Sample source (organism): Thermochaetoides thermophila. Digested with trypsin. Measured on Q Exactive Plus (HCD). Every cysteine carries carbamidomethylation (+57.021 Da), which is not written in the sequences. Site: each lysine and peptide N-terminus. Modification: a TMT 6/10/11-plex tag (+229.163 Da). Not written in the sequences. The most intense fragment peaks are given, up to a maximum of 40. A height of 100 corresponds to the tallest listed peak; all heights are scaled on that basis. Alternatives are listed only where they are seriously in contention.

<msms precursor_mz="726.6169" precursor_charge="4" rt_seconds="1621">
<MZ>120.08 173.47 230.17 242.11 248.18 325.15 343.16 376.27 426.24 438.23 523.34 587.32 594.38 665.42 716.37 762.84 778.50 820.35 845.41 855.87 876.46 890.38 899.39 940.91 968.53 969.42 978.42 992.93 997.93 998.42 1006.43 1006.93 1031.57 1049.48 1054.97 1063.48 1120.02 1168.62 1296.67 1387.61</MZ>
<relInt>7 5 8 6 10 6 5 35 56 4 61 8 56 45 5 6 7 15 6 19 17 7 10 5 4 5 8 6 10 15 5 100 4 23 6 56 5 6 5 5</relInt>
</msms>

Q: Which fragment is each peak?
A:
  120.08 imm F
  230.17 intact tag
  376.27 y1
  523.34 y2
  587.32 b3
  594.38 y3
  665.42 y4
  716.37 b4
  762.84 b12(2+)
  778.50 y5
  820.35 b13(2+)
  845.41 b5
  855.87 b14(2+)
  890.38 b15-18(2+)
  899.39 b15(2+)
  940.91 b16-18(2+)
  969.42 b17-18(2+)
  978.42 b17(2+)
  997.93 b18-18(2+)
  998.42 b18-17(2+)
  1006.93 b18(2+)
  1054.97 b19-17(2+)
  1063.48 b19(2+)
  1120.02 b20(2+)
  1387.61 b11

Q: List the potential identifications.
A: ELDEEGNNGEAHDASTGGLLAAFK [0.99]

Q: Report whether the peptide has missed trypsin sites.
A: Count: 0.

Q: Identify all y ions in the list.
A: y1, y2, y3, y4 and y5.

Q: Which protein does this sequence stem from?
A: Glucose-6-phosphate isomerase (CTHT_0035120, G0S6P5, Chaetomium thermophilum), residues 533 to 556.